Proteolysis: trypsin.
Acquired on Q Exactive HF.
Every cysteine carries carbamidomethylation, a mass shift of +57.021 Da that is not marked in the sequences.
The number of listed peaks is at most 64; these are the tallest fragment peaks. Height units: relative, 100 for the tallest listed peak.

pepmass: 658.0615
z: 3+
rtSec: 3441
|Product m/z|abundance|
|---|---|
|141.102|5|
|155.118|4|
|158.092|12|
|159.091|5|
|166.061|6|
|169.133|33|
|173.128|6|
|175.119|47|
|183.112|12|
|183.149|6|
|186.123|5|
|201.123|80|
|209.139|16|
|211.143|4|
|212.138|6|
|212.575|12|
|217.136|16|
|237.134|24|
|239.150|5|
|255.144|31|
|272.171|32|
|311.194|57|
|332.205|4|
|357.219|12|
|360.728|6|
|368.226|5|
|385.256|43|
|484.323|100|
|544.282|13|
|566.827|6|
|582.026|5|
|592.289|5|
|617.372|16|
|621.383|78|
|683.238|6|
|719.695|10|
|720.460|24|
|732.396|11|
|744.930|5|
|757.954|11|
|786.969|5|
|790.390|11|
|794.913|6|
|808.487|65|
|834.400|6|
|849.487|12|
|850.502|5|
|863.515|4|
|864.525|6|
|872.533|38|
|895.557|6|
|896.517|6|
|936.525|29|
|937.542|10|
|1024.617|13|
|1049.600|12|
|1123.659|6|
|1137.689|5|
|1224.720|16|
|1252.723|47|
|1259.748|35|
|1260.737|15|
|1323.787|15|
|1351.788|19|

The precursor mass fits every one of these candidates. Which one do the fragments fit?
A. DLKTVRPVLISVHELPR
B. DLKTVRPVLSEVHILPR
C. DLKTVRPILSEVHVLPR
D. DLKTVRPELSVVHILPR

The answer is C. Matches among the b and y ions: 8 for A, 9 for B, 18 for C and 8 for D.

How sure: high
Annotated peaks:
158.092 → y1-NH3
175.119 → y1
183.149 → int. PI-CO
201.123 → a2
209.139 → int. VH-CO
211.143 → int. PI
237.134 → int. VH
255.144 → y2-NH3
272.171 → y2
311.194 → y5 2+
360.728 → y6 2+
368.226 → y3-NH3
385.256 → y3
484.323 → y4
582.026 → y15 3+
621.383 → y5
720.460 → y6
744.930 → b13 2+
757.954 → y13 2+
808.487 → y14 2+
849.487 → y7
872.533 → y15 2+
936.525 → y8
1049.600 → y9
1252.723 → b11
1259.748 → y11
1351.788 → b12